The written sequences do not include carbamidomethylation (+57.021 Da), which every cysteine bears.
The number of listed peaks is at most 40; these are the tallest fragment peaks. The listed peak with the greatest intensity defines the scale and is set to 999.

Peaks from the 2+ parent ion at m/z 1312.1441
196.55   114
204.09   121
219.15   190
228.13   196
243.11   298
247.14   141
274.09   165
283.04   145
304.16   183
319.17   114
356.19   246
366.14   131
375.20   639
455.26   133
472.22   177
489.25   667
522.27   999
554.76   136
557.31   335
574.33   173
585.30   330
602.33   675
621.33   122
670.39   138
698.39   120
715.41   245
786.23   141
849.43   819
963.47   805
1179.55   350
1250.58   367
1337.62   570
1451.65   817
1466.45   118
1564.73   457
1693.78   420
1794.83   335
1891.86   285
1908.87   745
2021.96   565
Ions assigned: y2 +ER at 304.16; y4 +FA at 522.27; y5 +V at 621.33; y7 +PM at 849.43; y8 +N at 963.47; y10 +TD at 1179.55; y11 +A at 1250.58; y12 +S at 1337.62; y13 +N at 1451.65; y14 +I at 1564.73; y15 +E at 1693.78; y16 +T at 1794.83; y17 +N at 1908.87; y18 +I at 2021.96; b2 +FV at 247.14; b3 +Q at 375.20; b4 +N at 489.25; b5 +I at 602.33; b6 +I at 715.41; y17-NH3 at 1891.86; b4-NH3 at 472.22; b5-NH3 at 585.30; b6-NH3 at 698.39; a2 at 219.15; a5 at 574.33; int(VQ) at 228.13; int(QN) at 243.11; int(QNI) at 356.19; int(VQNI) at 455.26
Likeliest peptide: FVQNIINTEINSATDNPMVFAER [99%]
Chemical formula: C114H179N31O38S
Precursor mass error: -0.4 ppm
Matched intensity: 88%
Backbone bonds with an ion: 17 of 22
Organism: Sparus aurata
Measured neutral mass: 2622.274 Da

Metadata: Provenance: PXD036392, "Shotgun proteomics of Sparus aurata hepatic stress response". The sample derives from Sparus aurata. The sample: material: liver; trial: net handling; time: 45 days. Digested with trypsin. Tandem mass spectra were obtained on Q Exactive.